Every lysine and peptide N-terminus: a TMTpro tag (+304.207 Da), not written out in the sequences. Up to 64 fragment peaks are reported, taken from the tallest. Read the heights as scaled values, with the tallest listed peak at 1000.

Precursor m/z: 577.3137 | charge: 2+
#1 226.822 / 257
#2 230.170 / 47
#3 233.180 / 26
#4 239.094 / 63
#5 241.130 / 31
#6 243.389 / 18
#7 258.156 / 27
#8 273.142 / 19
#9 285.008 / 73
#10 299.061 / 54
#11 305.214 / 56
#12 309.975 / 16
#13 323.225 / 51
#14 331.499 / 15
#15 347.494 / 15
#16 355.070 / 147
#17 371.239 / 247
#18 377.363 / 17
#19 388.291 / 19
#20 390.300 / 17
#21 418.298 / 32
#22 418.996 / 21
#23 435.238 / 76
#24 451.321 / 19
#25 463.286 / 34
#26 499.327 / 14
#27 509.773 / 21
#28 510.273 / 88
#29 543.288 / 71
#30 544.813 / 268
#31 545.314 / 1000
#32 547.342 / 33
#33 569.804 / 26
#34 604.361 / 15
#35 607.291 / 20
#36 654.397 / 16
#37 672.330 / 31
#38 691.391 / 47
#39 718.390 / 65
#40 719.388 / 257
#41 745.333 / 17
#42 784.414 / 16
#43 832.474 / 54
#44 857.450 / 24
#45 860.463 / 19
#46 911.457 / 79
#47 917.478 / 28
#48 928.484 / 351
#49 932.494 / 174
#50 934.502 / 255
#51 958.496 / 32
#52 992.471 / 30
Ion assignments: 435.238 = y3 +LM(ox)R | 607.291 = y5 +GD | 418.298 = b1 +L | 547.342 = b2 +E | 604.361 = b3 +G | 719.388 = b4 +D | 832.474 = b5 +L | 258.156 = y2-CH4SO | 371.239 = y3-CH4SO | 543.288 = y5-CH4SO | 672.330 = y6-CH4SO | 390.300 = a1 | 691.391 = a4 | 545.314 = precursor-CH4SO(2+) | 305.214 = whole tag
Candidate peptides:
#1 LEGDLM(ox)R (good)
Chemical formula: C42[13C]7H85N11[15N]2O16S
Monoisotopic mass: 1152.6133 Da
Intensity explained: 45%

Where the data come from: Peptides were produced with trypsin as the protease. The measurements were made on Orbitrap Fusion Lumos.